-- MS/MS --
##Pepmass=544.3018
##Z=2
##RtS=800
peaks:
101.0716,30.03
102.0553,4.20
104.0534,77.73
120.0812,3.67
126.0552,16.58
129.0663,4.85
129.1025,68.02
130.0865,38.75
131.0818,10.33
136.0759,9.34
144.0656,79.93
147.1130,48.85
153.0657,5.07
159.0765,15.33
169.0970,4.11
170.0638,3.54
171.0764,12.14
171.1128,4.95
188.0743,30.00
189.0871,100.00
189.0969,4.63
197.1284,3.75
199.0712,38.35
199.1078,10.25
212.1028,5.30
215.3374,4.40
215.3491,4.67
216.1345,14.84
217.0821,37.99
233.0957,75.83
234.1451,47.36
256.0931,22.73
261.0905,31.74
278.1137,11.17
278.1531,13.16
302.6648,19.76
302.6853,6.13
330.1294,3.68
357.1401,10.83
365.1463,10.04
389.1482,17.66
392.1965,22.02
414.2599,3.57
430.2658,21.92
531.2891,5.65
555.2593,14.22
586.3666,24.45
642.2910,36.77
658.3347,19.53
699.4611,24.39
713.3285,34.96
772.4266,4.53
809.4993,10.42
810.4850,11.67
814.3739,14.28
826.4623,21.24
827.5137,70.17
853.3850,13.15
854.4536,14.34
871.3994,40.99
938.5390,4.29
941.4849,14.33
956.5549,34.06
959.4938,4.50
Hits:
#1 MEQLRPVSK | 99%
PTMs: none | Backbone bonds with an ion: 7 of 8 | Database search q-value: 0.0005 | Observed mass: 1086.589 Da
Peak labels:
101.0716 Q immonium
102.0553 E immonium
104.0534 M immonium
129.1025 y(1)-H2O
130.0865 y(1)-NH3
147.1130 y(1)
197.1284 internal PV
216.1345 y(2)-H2O
233.0957 a(2)
234.1451 y(2)
261.0905 b(2)
389.1482 b(3)
414.2599 y(7)²⁺
430.2658 y(4)
586.3666 y(5)
658.3347 b(5)
699.4611 y(6)
809.4993 y(7)-H2O
810.4850 y(7)-NH3
826.4623 a(7)
827.5137 y(7)
854.4536 b(7)
938.5390 y(8)-H2O
941.4849 b(8)
956.5549 y(8)

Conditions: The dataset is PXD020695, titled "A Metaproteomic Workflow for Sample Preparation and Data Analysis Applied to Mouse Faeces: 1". The sample was digested using trypsin. Acquisition details: instrument Q Exactive HF, fragmentation HCD.